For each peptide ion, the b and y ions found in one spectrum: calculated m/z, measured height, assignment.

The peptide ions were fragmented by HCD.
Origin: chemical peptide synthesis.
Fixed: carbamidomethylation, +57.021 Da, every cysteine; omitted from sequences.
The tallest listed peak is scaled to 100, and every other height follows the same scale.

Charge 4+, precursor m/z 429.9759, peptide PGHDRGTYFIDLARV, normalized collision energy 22
229.658:4 <y4++>
274.187:2 <y2>
287.171:2 <y5++>
343.713:2 <y6++>
345.224:23 <y3>
361.172:2 <b7++>
420.532:2 <b11+++>
442.704:44 <b8++>
458.309:21 <y4>
516.238:100 <b9++>
572.780:6 <b10++>
573.336:55 <y5>
630.294:20 <b11++>
686.420:3 <y6>
721.338:1 <b7>
884.401:5 <b8>
1031.469:2 <b9>

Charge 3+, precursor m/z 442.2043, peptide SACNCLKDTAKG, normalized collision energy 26
159.076:21 <b2>
204.134:9 <y2>
275.171:2 <y3>
310.174:2 <y6++>
319.107:2 <b3>
376.219:6 <y4>
446.731:3 <y8++>
491.246:7 <y5>
503.753:20 <y9++>
583.768:100 <y10++>
619.287:21 <y11++>
732.425:3 <y7>
1006.499:2 <y9>

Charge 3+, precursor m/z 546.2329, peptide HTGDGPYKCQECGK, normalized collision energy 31
147.113:7 <y1>
204.134:16 <y2>
239.114:35 <b2>
283.122:2 <b6++>
364.165:26 <y3>
391.152:10 <y6++>
411.162:38 <b4>
455.199:19 <y7++>
468.184:38 <b5>
493.208:15 <y4>
508.716:6 <b9++>
565.237:4 <b6>
585.258:11 <y9++>
613.768:95 <y10++>
621.266:17 <y5>
637.267:8 <b11++>
671.282:2 <y11++>
699.792:64 <y12++>
717.282:2 <b12++>
728.300:42 <b7>
745.793:8 <b13++>
750.316:100 <y13++>
781.297:85 <y6>
856.395:8 <b8>
909.392:25 <y7>
1072.455:9 <y8>